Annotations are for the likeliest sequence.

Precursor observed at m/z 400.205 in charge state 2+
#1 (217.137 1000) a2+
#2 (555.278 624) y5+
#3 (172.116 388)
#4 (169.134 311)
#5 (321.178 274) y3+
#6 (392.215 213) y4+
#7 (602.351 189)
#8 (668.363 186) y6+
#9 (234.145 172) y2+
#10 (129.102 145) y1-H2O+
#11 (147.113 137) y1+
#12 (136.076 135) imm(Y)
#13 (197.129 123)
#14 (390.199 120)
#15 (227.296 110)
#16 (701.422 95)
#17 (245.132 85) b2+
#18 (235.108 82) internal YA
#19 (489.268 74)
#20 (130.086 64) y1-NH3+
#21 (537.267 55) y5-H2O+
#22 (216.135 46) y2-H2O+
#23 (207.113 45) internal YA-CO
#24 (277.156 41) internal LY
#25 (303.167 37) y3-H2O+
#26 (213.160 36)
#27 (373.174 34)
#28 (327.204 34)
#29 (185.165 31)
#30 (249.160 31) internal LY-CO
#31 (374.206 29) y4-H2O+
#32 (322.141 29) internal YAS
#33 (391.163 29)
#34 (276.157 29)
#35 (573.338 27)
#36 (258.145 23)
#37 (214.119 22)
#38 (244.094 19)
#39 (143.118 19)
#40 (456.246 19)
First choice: MLYASSK
Reliability: toss-up
Could also be: MIYASSK (toss-up)
Leucine and isoleucine cannot be told apart here.
Measured neutral mass: 798.395 Da

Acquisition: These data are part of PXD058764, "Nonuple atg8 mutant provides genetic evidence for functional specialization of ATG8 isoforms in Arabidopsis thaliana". The sample under study is from Arabidopsis thaliana. Experimental condition: strain: Col-0; material: seedlings, 7-day-old; extract: streptavidin pull-down of biotinylated proteins, on-bead trypsin digest. Protease used: trypsin. Instrument and fragmentation method: Orbitrap Exploris 480, HCD.